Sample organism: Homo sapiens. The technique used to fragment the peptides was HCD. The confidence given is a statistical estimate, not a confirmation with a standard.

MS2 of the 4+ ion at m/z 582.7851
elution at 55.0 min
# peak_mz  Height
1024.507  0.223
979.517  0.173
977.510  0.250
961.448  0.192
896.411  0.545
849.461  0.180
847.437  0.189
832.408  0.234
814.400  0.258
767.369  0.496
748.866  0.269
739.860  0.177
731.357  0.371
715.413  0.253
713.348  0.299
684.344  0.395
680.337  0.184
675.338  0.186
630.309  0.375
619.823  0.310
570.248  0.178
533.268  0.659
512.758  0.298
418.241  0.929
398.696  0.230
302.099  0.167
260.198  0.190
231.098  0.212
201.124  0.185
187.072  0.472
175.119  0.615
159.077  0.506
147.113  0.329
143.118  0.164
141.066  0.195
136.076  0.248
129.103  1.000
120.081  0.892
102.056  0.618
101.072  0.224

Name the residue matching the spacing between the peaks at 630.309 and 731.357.
Gap: 101.048 | Match: threonine (T) | Residue mass: 101.048

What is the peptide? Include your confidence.
#1 KGLSEDTTEETLKESFDGSVR (near certain)

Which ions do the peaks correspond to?
imm E at 102.06, imm F at 120.08, y1 at 175.12, int(LS) at 201.12, int(TE) at 231.10, y4 at 418.24, y9++ at 512.76, y5 at 533.27, y11++ at 619.82, b6 at 630.31, y12-H2O++ at 675.34, y6 at 680.34, y12++ at 684.34, b7-H2O at 713.35, b7 at 731.36, y13-H2O++ at 739.86, y13++ at 748.87, y7 at 767.37, b8-H2O at 814.40, b8 at 832.41, y8 at 896.41, b9 at 961.45, y9 at 1024.51

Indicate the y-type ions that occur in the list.
y1, y4, y5, y6, y7, y8, y9, y11, y12 and y13.

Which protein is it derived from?
Nucleolin (NCL, P19338), residues 577 to 597.

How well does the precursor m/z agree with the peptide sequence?
The m/z should be 582.7855 in theory, so the error is -0.7 ppm.

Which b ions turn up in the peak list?
b6, b7, b8 and b9.